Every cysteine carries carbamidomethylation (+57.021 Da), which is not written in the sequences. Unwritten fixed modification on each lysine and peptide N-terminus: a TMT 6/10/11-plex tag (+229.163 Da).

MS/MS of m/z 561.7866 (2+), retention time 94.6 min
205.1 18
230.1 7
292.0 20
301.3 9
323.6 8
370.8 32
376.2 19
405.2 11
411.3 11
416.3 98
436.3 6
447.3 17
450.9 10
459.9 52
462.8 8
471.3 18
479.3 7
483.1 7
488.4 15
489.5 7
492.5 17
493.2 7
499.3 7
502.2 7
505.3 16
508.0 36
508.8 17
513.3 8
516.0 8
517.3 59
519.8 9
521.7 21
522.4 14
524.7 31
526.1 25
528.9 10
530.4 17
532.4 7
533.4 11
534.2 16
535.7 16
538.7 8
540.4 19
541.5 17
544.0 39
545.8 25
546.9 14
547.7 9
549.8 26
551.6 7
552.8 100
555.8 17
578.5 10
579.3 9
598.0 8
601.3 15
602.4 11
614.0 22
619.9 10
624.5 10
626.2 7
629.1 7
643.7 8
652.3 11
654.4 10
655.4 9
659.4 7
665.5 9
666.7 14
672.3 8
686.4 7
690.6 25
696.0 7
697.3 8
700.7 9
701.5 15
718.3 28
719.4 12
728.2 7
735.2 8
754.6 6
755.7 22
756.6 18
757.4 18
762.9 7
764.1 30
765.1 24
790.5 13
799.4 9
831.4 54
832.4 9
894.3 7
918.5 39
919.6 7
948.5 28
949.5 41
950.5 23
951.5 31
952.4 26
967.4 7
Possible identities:
  IQSCLSDA (confidence 55%)
  IQSCISDA (confidence 30%)
I/L variants: identical fragment masses.
Precursor neutral mass: 1121.559 Da
Assigned peaks (best match): {"205.1": "y2+", "292.0": "y3+", "405.2": "y4+", "652.3": "y6+", "471.3": "b2+", "718.3": "b4+", "831.4": "b5+", "918.5": "b6+", "540.4": "b3-H2O+", "530.4": "a3+", "552.8": "parent-H2O++", "719.4": "b4+ isotope", "832.4": "b5+ isotope", "919.6": "b6+ isotope"}

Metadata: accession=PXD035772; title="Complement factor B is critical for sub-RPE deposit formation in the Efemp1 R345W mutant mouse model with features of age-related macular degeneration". Origin (species): Mus musculus. Proteins were cut into peptides with trypsin. MS2 spectra: CID, acquired on Orbitrap Fusion Lumos. The fragment scans are low resolution (about ±0.5 m/z).